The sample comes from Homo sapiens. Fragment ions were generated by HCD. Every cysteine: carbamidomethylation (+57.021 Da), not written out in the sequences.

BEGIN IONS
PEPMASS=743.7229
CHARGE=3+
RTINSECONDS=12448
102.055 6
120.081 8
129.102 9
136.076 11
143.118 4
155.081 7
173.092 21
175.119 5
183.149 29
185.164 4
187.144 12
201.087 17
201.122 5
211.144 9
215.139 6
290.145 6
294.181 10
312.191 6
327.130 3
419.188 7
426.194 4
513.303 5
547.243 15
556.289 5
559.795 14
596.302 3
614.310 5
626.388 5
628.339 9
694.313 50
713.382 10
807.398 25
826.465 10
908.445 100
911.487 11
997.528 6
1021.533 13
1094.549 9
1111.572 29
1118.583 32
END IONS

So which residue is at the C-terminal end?
Aspartate (D).

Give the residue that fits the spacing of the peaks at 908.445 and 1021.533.
The distance between the peaks is 113.088, which fits the residue mass of leucine or isoleucine (L/I), 113.084.

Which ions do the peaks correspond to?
{"y2 +RD": 290.145, "y3 +E": 419.188, "y4 +Q": 547.243, "y5 +F": 694.313, "y6 +I": 807.398, "y7 +T": 908.445, "y8 +I": 1021.533, "y9 +P": 1118.583, "y9++": 559.795, "b2 +AE": 201.087, "b6": 614.310, "b7 +V": 713.382, "b8 +I": 826.465, "b10 +NG": 997.528, "b11 +N": 1111.572, "b11++": 556.289, "b6-H2O": 596.302, "b11-NH3": 1094.549, "a2": 173.092, "PI-CO internal": 183.149, "IT-CO internal": 187.144, "PI internal": 211.144, "IT internal": 215.139, "PIT-H2O internal": 294.181, "PIT internal": 312.191, "immonium E": 102.055, "immonium F": 120.081}

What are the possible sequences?
AEN[+0.9840]GKLVINGNPITIFQERD
Conf.: firm

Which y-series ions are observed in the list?
y2, y3, y4, y5, y6, y7, y8 and y9.

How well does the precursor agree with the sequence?
Theoretical m/z = 743.7218, thus error = +1.4 ppm.